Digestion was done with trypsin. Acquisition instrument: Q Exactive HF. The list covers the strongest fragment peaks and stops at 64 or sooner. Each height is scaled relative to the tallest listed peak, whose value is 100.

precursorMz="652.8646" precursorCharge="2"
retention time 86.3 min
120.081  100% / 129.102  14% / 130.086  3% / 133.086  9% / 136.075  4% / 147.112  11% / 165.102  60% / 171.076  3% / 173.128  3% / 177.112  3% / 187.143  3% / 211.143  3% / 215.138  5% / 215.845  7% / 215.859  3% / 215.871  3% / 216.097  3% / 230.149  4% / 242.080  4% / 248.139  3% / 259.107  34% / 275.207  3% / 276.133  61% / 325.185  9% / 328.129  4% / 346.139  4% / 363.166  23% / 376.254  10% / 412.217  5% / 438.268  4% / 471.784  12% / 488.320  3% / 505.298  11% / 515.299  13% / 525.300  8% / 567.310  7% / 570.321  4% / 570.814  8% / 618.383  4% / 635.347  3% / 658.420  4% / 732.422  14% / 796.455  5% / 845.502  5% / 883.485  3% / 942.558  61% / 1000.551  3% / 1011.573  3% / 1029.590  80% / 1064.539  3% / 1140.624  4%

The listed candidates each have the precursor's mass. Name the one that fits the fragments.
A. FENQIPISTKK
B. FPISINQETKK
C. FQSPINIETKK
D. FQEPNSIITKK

Final answer: C, FQSPINIETKK. The b and y ions that match come to 3 for A, 4 for B, 13 for C and 6 for D.

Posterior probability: 99%
Fragment ions: imm. F = 120.081 | y1-18 = 129.102 | y1-17 = 130.086 | y1 = 147.112 | int(PI) = 211.143 | int(QS) = 216.097 | int(TK) = 230.149 | a2 = 248.139 | b2-17 = 259.107 | y2 = 275.207 | b2 = 276.133 | int(PIN) = 325.185 | b3-17 = 346.139 | b3 = 363.166 | y3 = 376.254 | int(SPIN) = 412.217 | int(PINI) = 438.268 | y8^2+ = 471.784 | y4 = 505.298 | y9^2+ = 515.299 | int(PINIE) = 567.310 | y10-18^2+ = 570.321 | y5 = 618.383 | y6 = 732.422 | y7 = 845.502 | y8 = 942.558 | y9-18 = 1011.573 | y9 = 1029.590